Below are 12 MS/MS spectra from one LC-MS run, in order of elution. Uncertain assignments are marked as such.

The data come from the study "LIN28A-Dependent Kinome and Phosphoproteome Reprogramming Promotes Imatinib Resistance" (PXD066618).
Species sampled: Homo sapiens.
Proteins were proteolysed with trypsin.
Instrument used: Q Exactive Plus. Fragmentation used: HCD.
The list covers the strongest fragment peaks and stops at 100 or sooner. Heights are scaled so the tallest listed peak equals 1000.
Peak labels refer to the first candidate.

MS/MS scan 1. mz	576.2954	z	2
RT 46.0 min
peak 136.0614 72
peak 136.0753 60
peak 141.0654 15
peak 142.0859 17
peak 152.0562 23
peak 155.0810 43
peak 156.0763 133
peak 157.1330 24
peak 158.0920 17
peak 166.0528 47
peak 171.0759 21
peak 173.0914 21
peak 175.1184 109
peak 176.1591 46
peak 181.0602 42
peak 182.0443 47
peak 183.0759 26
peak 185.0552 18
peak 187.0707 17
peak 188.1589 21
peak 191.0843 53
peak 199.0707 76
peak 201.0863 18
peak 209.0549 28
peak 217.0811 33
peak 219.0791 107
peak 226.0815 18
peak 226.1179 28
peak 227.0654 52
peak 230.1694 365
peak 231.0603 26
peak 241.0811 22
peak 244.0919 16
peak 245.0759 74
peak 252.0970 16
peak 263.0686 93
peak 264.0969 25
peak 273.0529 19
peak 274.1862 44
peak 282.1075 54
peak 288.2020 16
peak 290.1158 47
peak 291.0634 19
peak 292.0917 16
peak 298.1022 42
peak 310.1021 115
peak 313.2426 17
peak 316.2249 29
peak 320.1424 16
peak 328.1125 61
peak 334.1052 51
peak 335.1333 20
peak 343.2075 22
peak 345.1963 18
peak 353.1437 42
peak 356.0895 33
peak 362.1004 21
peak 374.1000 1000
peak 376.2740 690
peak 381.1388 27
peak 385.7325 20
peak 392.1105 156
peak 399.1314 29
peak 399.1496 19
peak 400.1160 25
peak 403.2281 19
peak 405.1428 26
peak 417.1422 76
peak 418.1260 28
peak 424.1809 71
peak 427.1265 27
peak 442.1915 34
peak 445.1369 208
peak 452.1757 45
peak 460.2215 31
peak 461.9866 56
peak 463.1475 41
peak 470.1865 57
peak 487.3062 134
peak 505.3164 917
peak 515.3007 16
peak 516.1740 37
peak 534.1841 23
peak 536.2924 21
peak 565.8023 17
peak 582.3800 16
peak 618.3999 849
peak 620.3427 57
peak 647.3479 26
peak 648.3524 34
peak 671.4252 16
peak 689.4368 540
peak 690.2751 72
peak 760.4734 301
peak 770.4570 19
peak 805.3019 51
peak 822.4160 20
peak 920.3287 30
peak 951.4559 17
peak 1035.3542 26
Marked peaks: nothing assigned
Candidate: unidentified

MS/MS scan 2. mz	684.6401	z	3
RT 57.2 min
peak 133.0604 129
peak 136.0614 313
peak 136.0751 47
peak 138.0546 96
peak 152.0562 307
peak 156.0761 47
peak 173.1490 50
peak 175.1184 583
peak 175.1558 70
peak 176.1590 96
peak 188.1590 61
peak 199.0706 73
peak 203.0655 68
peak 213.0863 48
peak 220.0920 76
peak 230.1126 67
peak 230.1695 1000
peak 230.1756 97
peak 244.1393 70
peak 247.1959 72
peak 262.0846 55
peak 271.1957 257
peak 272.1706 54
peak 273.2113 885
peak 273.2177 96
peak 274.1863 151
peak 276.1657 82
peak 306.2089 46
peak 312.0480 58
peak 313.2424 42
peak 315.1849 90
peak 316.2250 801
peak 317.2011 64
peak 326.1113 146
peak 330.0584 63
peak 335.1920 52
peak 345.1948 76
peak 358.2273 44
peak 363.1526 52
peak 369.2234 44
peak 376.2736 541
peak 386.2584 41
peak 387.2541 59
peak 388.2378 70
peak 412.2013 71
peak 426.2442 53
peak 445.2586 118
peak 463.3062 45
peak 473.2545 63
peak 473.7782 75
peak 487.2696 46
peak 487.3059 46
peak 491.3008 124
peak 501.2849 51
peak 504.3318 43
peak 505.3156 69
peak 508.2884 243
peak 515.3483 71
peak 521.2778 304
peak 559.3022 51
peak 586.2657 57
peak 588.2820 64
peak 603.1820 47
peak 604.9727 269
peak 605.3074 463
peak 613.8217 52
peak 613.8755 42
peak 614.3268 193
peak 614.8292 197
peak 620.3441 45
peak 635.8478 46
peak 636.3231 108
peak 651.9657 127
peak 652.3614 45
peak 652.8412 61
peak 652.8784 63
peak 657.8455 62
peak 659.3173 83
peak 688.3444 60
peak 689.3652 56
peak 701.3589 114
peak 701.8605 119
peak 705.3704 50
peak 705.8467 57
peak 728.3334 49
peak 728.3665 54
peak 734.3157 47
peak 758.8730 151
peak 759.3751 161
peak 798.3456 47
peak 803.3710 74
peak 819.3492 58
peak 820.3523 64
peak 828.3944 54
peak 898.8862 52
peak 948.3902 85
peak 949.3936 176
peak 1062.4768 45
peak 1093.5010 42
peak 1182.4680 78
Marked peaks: nothing assigned
Candidate: unidentified

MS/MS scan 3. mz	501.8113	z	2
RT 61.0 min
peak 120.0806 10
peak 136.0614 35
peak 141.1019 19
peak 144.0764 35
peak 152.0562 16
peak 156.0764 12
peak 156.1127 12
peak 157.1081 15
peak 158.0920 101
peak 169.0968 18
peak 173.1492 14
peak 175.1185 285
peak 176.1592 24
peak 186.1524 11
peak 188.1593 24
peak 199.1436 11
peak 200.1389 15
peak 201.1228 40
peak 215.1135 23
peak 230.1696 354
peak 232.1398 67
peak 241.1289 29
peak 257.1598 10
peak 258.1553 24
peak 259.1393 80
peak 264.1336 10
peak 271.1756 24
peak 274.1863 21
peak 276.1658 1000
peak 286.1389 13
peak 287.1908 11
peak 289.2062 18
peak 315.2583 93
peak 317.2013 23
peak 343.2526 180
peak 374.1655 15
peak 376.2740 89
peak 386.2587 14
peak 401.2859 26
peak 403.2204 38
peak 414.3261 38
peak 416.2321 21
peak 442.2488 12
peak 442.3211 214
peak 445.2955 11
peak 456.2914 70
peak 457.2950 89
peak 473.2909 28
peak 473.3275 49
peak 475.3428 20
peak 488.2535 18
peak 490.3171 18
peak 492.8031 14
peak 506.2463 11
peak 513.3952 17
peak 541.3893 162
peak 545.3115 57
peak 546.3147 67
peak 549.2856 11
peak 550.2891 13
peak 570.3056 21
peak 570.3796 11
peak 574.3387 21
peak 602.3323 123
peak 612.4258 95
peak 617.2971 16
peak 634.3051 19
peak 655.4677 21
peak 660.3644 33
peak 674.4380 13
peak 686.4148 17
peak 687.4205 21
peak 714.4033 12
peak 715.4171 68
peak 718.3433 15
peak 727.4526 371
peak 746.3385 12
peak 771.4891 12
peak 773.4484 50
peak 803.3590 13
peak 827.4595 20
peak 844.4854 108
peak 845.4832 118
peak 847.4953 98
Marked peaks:
ion	m/z
y2	276.17
b5	727.45
whole tag	230.17
y1	175.12
b2	442.32
b1	343.25
b3	541.39
y1-NH3	158.09
b4	612.43
a1	315.26
y2-NH3	259.14
a2	414.33
y6	660.36
y2-H2O	258.16
a3	513.40
y1-H2O	157.11
y3-NH3	374.17
parent-H2O^2	492.80
internal VAD	286.14
internal VV	199.14
Candidate: [+229.1629]-LVVADTR
How sure: 0.75

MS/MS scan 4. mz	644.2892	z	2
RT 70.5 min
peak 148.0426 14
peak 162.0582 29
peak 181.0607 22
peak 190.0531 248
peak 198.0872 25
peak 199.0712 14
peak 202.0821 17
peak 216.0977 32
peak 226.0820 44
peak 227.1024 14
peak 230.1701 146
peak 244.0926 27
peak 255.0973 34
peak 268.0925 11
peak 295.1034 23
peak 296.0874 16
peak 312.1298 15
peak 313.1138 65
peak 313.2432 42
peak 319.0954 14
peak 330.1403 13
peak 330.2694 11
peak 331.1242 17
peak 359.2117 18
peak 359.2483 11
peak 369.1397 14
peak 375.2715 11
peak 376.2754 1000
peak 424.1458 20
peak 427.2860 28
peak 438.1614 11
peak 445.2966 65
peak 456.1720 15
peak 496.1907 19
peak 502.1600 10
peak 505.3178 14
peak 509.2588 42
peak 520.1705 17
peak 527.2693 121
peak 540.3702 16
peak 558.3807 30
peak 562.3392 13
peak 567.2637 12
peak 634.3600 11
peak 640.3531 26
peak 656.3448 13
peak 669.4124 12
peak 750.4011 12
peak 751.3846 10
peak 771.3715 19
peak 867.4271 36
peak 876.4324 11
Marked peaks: nothing assigned
Candidate: no confident match

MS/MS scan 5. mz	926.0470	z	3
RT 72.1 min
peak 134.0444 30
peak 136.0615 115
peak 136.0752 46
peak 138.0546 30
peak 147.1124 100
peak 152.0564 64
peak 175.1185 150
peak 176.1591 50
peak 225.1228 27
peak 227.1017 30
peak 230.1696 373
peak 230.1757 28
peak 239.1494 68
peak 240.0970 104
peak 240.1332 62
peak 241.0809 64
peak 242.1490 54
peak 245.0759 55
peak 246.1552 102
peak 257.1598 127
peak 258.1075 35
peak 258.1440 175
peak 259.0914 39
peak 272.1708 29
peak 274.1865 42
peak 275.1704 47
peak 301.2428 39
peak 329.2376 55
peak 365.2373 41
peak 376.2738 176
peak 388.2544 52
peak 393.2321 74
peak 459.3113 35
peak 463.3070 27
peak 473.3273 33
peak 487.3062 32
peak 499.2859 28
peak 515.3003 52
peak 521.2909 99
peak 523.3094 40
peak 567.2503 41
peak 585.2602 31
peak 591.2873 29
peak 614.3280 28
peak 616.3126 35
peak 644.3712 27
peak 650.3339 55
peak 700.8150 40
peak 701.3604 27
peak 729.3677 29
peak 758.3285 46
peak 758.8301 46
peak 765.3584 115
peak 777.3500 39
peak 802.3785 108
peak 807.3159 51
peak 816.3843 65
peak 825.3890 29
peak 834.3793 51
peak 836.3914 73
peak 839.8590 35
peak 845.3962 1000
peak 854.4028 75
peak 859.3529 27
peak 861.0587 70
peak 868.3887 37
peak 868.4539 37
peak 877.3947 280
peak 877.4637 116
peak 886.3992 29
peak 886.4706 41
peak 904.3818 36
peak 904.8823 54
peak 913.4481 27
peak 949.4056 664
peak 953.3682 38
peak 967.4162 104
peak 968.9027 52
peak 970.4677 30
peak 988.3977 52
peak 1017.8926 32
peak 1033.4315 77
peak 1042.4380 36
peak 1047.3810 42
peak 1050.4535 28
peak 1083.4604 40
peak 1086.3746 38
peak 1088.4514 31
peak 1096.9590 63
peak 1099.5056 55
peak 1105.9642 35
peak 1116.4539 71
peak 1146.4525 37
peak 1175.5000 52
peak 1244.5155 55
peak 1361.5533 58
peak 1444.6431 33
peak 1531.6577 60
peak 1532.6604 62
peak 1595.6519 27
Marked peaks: nothing assigned
Candidate: not identified

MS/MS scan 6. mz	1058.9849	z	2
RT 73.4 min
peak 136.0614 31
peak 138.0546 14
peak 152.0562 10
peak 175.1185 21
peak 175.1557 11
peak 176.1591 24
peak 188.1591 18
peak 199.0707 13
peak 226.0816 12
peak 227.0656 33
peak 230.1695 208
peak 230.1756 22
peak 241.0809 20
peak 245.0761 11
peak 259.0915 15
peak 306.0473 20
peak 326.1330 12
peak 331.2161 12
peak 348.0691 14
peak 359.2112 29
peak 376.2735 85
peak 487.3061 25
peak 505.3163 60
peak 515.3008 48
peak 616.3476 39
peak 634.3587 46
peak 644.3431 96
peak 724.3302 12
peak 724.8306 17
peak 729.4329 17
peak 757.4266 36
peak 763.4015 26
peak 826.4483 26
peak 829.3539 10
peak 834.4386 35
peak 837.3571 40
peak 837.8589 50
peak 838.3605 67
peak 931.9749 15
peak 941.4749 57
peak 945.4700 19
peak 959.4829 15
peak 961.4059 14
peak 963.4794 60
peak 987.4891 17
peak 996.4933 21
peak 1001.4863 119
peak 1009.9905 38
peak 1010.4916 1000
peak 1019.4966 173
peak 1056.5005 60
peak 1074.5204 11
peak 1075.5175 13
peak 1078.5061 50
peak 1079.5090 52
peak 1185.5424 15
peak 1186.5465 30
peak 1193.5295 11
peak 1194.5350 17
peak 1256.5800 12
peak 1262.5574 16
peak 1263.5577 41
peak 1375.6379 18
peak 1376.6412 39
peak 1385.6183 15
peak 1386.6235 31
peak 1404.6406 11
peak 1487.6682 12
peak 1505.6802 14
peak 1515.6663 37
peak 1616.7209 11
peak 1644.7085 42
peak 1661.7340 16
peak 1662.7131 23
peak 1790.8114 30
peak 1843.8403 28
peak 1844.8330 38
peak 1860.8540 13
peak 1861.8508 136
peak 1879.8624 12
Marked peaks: nothing assigned
Candidate: no peptide assigned

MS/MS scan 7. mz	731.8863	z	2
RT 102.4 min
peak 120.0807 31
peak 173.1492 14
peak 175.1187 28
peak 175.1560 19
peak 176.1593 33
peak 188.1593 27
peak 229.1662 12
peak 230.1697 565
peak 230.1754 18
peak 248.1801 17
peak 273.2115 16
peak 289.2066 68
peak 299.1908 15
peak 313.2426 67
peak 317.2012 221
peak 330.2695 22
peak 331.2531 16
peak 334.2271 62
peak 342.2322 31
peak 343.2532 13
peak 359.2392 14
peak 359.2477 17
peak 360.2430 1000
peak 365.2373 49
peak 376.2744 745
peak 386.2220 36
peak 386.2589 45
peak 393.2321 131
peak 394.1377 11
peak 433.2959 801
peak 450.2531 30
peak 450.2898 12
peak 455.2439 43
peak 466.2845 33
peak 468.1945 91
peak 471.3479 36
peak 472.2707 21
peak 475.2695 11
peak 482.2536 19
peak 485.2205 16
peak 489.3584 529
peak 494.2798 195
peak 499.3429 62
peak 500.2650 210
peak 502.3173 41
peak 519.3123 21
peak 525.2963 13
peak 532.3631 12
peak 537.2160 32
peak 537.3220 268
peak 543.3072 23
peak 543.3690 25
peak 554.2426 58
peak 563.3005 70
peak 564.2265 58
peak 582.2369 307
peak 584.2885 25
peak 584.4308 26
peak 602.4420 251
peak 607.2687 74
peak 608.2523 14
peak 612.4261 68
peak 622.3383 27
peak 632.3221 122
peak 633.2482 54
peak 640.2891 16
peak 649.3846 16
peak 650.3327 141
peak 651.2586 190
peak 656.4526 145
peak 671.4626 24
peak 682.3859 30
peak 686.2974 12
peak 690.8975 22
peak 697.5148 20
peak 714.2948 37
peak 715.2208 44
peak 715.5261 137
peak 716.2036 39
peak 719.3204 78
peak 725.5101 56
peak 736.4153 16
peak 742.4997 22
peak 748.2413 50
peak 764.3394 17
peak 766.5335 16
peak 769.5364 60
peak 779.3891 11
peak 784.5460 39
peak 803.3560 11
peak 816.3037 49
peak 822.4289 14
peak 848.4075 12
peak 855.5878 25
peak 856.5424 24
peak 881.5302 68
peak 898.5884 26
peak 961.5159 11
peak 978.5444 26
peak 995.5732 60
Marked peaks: nothing assigned
Candidate: not identified

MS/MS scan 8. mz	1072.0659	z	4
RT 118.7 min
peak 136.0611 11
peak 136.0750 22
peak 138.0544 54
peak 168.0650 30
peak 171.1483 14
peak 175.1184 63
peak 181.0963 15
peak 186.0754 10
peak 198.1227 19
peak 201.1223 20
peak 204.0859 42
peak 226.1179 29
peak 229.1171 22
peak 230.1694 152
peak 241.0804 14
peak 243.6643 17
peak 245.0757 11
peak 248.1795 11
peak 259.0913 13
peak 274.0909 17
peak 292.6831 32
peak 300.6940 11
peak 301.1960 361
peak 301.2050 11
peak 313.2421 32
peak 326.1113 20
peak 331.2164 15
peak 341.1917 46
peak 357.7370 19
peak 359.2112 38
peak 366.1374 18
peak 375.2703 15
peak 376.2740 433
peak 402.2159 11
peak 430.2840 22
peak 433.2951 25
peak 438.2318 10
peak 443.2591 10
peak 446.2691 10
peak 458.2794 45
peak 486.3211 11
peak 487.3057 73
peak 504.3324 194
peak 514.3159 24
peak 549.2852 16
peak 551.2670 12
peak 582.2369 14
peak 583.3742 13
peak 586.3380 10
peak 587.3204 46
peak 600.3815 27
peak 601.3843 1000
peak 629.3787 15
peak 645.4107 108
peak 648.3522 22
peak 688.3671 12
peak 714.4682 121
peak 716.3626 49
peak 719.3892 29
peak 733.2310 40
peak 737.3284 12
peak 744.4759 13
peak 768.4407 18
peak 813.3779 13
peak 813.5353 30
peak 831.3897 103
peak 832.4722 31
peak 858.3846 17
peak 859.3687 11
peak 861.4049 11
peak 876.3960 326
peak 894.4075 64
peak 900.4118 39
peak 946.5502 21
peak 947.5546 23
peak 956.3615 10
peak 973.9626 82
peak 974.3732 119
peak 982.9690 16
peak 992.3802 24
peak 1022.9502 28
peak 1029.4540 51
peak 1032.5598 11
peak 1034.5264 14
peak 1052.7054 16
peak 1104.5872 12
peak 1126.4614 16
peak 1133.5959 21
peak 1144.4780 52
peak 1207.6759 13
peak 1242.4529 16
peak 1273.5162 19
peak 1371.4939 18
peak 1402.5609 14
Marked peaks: nothing assigned
Candidate: unidentified

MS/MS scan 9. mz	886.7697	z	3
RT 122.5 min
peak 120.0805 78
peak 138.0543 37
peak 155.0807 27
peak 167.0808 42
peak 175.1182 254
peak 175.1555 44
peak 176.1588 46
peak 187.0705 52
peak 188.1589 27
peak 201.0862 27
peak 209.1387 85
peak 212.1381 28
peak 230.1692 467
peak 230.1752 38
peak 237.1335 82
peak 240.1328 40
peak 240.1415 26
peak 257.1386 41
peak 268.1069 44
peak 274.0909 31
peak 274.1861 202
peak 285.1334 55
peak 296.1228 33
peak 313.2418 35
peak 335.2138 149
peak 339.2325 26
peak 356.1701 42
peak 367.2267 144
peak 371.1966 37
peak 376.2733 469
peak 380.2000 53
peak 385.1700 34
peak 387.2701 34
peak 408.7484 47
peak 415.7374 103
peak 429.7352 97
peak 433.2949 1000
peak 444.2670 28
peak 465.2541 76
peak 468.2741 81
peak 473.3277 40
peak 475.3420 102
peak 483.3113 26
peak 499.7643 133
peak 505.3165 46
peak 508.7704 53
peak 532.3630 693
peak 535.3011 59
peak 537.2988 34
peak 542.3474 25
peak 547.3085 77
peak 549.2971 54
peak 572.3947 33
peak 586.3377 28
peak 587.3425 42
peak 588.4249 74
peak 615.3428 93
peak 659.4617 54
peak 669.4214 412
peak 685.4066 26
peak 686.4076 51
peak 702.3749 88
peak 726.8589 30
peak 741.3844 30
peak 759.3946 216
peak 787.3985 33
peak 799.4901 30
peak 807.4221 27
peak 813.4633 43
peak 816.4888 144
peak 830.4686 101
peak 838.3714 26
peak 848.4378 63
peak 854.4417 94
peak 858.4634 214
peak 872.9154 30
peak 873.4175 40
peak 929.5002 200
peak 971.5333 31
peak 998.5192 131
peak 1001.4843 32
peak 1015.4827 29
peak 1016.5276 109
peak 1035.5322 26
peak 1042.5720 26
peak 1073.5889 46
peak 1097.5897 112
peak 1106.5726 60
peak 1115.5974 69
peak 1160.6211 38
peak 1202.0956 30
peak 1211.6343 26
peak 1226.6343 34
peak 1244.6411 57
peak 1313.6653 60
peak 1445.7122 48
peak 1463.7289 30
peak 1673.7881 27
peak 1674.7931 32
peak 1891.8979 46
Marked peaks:
ion	m/z
y2	433.29
y3	532.36
y1	376.27
whole tag	230.17
y4	669.42
b5	759.39
b6	858.46
b7	929.50
y4^2	335.21
y5	816.49
b1	367.23
b8-H2O^2	499.76
b8-H2O	998.52
b9-H2O	1097.59
b8	1016.53
a6	830.47
b6^2	429.74
b3	615.34
b4	702.37
internal HV-CO	209.14
internal HV	237.13
b2	468.27
imm F	120.08
b7^2	465.25
b9	1115.60
b11-H3PO4	1313.67
b10	1244.64
internal FH	285.13
b9-H2O^2	549.30
b8^2	508.77
b5^2	380.20
internal GE	187.07
y12-H3PO4	1445.71
y5^2	408.75
b17-H3PO4	1891.90
y8	1073.59
internal AFH	356.17
a3	587.34
internal FH-CO	257.14
b16-H3PO4^2 13C	873.42
y9	1160.62
b5-H2O^2	371.20
b10-H2O	1226.63
y8^2	537.30
b15-H3PO4 13C	1674.79
b16-H3PO4^2	872.92
b5-H2O	741.38
y6^2	444.27
internal EA	201.09
b15-H3PO4	1673.79
a1	339.23
Candidate: [+229.1629]-HTFSGVASVES[+79.9663]SSGEAFHVGK[+229.1629]
How sure: 0.70
Other possibilities: [+229.1629]-HTFSGVASVESS[+79.9663]SGEAFHVGK[+229.1629] [0.25]

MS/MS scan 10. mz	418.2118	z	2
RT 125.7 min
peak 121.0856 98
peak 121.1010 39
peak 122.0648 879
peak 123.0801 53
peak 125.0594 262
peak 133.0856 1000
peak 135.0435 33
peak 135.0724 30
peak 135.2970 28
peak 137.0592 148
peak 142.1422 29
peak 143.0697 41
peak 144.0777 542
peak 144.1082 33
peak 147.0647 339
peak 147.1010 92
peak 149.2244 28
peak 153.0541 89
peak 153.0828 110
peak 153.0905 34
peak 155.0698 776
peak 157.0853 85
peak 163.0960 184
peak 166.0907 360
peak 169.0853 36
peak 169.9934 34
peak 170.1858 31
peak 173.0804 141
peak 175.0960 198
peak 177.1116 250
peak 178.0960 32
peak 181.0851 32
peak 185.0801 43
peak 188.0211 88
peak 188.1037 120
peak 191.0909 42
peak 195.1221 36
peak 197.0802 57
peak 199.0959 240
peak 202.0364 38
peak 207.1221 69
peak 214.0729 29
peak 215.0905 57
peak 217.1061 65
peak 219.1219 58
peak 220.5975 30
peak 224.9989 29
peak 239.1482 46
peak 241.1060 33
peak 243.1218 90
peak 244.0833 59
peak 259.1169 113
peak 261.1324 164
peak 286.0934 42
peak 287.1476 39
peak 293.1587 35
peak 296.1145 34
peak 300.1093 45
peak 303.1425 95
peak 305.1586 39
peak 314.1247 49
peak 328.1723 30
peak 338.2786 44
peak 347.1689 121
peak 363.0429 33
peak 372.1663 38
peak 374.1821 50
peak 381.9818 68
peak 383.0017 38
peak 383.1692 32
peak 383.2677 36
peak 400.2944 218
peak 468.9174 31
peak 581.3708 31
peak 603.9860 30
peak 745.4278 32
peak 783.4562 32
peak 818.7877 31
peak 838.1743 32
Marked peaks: nothing assigned
Candidate: no peptide assigned

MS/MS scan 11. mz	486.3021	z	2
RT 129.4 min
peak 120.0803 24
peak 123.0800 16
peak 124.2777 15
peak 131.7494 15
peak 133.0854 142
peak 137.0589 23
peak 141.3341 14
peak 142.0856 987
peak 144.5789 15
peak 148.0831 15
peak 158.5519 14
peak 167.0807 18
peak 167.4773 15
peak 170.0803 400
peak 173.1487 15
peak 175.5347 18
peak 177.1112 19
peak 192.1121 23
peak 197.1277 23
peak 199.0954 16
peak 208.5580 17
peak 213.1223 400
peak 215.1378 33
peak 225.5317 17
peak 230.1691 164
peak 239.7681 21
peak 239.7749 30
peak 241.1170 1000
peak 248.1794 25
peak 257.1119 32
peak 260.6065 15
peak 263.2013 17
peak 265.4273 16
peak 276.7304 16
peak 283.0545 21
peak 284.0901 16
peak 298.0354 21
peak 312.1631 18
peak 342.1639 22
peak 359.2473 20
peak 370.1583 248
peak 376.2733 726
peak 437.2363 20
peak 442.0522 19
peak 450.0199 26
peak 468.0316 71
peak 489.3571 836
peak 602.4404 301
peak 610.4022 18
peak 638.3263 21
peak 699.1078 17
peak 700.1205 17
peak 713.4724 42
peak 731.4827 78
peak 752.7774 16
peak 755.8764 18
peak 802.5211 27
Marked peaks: nothing assigned
Candidate: unassigned

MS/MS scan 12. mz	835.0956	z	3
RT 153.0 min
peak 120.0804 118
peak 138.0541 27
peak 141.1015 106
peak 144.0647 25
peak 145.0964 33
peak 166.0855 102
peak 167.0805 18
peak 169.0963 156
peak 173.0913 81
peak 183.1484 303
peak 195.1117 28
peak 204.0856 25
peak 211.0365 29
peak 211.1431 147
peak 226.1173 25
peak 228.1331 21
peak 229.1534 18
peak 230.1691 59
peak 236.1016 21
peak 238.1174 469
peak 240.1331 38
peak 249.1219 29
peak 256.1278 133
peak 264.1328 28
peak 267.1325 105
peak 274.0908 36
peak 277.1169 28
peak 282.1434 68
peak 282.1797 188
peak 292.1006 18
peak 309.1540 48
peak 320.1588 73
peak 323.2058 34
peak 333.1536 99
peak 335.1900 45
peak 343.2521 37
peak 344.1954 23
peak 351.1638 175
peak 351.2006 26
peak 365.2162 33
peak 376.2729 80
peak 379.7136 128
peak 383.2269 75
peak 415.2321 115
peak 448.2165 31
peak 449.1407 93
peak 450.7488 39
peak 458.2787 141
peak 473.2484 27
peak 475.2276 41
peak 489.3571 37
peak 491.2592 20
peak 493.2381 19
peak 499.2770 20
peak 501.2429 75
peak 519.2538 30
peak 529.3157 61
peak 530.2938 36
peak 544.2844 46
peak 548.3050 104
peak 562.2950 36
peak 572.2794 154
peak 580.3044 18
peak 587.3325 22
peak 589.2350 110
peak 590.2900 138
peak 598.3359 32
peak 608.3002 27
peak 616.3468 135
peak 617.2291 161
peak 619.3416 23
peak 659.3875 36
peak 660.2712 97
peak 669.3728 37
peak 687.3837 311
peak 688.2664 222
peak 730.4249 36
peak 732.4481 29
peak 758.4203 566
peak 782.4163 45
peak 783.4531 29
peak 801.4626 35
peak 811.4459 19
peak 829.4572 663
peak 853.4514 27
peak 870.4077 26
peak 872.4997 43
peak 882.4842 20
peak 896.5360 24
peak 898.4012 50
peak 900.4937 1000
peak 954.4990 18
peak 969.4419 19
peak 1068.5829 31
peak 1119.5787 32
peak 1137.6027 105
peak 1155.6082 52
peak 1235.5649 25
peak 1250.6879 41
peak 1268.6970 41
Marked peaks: nothing assigned
Candidate: no confident match